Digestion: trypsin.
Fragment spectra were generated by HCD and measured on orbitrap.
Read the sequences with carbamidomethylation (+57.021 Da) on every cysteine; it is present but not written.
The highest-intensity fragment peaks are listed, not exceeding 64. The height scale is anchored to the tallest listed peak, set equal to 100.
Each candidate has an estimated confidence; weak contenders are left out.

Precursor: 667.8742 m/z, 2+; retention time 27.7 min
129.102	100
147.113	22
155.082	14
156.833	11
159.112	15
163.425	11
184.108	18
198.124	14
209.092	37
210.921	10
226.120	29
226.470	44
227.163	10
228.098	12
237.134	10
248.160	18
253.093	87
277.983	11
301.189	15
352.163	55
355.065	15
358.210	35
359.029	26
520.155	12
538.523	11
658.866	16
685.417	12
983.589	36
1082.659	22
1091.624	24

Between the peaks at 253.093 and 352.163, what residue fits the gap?
The peaks are 99.070 apart, matching valine (V) with residue mass 99.068.

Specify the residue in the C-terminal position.
That is lysine (K).

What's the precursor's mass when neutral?
Applying (m/z − 1.00728) × 2 yields 1333.734 Da.

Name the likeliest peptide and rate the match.
DHVAQVTLIGPGK
Probability correct: 0.99
Close rivals: nothing close

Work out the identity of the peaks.
147.113 y_1
301.189 y_3
358.210 y_4
983.589 y_10
1082.659 y_11
253.093 b_2
352.163 b_3
129.102 y_1-H2O
658.866 precursor-H2O^2+

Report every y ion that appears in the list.
y1, y3, y4, y10 and y11.